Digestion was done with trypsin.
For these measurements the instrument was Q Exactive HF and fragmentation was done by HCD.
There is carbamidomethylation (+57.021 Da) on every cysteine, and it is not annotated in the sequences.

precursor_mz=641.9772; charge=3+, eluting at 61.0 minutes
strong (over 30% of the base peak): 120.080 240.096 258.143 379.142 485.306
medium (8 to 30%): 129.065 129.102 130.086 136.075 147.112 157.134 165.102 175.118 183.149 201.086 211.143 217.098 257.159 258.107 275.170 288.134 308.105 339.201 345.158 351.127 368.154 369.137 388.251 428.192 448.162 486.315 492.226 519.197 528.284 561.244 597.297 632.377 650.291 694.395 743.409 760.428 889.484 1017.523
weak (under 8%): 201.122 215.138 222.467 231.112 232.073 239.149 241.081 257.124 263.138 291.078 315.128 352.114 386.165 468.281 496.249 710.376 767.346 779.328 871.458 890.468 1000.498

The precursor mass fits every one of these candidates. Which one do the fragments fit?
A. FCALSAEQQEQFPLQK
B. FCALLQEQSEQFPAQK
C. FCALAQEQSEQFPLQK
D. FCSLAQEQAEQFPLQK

A: FCALSAEQQEQFPLQK. b and y ions matched in the spectrum: 13 for A, 5 for B, 10 for C and 8 for D.

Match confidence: almost certain, 99%
Labelled peaks: 120.080 F immonium, 129.102 y1-18, 130.086 y1-17, 147.112 y1, 183.149 internal-PL-28, 201.086 internal-AE, 201.122 internal-LS, 211.143 internal-PL, 232.073 internal-CA, 240.096 internal-EQ-18, 257.124 internal-QQ, 257.159 y2-18, 258.107 internal-EQ, 258.143 y2-17, 275.170 y2, 308.105 b2, 339.201 internal-PLQ, 345.158 internal-CAL, 368.154 internal-EQQ-18, 379.142 b3, 386.165 internal-EQQ, 388.251 y3, 468.281 y4-17, 485.306 y4, 492.226 b4, 561.244 b5-18, 632.377 y5, 650.291 b6, 743.409 y6-17, 760.428 y6, 779.328 b7, 871.458 y7-18, 889.484 y7, 1000.498 y8-17, 1017.523 y8